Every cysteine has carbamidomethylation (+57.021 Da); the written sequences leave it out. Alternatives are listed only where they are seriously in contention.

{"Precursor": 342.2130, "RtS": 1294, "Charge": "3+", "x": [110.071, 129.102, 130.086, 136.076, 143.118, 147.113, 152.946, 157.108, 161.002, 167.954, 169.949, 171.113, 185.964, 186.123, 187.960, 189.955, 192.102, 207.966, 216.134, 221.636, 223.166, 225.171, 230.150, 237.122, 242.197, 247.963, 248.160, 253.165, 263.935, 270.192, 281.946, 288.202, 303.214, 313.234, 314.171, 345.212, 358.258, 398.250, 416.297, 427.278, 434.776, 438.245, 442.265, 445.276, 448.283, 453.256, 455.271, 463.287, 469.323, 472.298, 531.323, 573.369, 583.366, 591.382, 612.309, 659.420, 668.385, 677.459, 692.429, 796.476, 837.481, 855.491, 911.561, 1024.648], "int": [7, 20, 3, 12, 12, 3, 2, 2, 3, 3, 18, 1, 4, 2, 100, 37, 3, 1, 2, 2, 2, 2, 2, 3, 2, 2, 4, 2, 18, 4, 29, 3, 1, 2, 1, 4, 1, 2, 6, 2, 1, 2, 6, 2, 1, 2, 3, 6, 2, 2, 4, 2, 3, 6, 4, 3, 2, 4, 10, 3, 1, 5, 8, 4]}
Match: RLQGKPPTK
Reliability: high
Could also be: none close
Intensity explained: 16%
Bonds covered: 7 of 8
Observed mass: 1023.617 Da
Stretches of unproven order: R1-L2
Interpreted peaks:
129.102: y1-H2O
130.086: y1-NH3
147.113: y1
221.636: y4(2+)
230.150: y2-H2O
242.197: a2
248.160: y2
253.165: b2-NH3
270.192: b2
345.212: y3
398.250: b3
427.278: a4
438.245: b4-NH3
442.265: y4
455.271: b4
583.366: b5

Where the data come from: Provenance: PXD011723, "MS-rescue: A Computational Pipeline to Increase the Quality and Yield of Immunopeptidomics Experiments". Derived from Homo sapiens. Was there a digestion step? No, the peptides were measured without protease treatment. Acquisition was done on Orbitrap Fusion Lumos.